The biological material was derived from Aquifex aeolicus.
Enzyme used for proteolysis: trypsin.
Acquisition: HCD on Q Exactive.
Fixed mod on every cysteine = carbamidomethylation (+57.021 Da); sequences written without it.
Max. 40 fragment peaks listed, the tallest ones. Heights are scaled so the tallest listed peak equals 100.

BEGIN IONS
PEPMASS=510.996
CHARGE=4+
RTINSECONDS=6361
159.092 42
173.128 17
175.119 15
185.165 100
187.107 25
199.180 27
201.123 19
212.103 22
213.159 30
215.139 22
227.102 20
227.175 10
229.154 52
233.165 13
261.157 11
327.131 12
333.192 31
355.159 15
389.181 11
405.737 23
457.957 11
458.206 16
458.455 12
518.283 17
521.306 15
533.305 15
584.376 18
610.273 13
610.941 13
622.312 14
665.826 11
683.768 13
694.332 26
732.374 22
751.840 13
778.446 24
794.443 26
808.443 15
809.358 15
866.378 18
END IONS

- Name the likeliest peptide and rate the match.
  VLPNDN[+0.9840]GSGMHTHFSIWK (prob. 98%)

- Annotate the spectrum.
  159.092 -> immonium W; 185.165 -> a2; 213.159 -> b2; 327.131 -> PND internal; 333.192 -> y2; 457.957 -> y16(4+); 458.206 -> y16(4+) iso1; 458.455 -> y16(4+) iso2; 533.305 -> y4; 610.273 -> y16(3+); 622.312 -> y10(2+); 665.826 -> y11(2+); 694.332 -> y12(2+); 751.840 -> y13(2+); 809.358 -> y14(2+); 866.378 -> y15(2+)